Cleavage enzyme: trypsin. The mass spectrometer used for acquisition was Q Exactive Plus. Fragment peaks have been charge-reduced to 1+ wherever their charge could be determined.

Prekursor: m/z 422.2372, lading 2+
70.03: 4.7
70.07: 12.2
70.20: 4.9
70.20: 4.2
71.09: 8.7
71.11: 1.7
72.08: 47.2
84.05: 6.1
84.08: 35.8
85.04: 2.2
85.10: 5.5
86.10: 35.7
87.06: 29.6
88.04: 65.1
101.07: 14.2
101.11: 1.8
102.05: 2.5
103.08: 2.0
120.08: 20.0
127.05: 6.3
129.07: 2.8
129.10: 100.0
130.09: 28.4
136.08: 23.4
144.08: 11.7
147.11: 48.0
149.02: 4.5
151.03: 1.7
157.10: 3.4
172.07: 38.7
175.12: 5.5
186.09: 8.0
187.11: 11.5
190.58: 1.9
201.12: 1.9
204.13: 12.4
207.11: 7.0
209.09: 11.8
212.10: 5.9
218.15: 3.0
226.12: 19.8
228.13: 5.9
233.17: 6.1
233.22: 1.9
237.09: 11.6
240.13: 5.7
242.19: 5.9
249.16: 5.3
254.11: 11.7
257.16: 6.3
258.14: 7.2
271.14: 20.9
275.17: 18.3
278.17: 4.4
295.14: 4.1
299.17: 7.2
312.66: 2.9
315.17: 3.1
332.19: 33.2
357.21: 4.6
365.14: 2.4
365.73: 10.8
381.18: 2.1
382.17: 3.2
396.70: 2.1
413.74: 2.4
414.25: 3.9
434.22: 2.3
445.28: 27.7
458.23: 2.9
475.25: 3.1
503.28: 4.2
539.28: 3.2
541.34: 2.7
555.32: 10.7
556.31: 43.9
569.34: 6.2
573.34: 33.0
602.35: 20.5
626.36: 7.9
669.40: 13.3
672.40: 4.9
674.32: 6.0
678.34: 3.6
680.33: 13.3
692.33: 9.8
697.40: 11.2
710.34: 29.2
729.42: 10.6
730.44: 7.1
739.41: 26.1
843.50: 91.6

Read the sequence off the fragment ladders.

Precursor at m/z 422.2372 and 2+, hence neutral mass 842.460 Da.

Reading the y ions from the C-terminus, with water plus a proton (19.018) as the start:
y1 147.11: +128.09 = K
y2 275.17: +128.06 = Q
y3 332.19: +57.02 = G
y4 445.28: +113.09 = L/I
y5 573.34: +128.06 = Q
y6 672.40: +99.06 = V
y7 729.42: +57.02 = G
From the final y ion to the full peptide (MH+): 114.05 = N

Reading from the N-terminal end, the b series starts at a proton (1.007):
b2 172.07: +171.06 = possibly G + N (order not shown)
b3 271.14: +99.07 = V

Peptide matched to the spectrum: NGVQIGQK, computed mass 842.461 Da. The mass differences alone cannot distinguish L from I.

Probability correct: 0.99
Fragment matches:
147.11	y1
275.17	y2
332.19	y3
445.28	y4
573.34	y5
672.40	y6
729.42	y7
172.07	b2
271.14	b3
129.10	y1-H2O
130.09	y1-NH3
257.16	y2-H2O
258.14	y2-NH3
315.17	y3-NH3
556.31	y5-NH3
254.11	b3-NH3
382.17	b4-NH3
680.33	b7-NH3
87.06	a1
144.08	a2
299.17	int QIG
72.08	immonium V
84.05	immonium Q-NH3
84.08	immonium K-NH3
86.10	immonium L/I
101.07	immonium Q
101.11	immonium K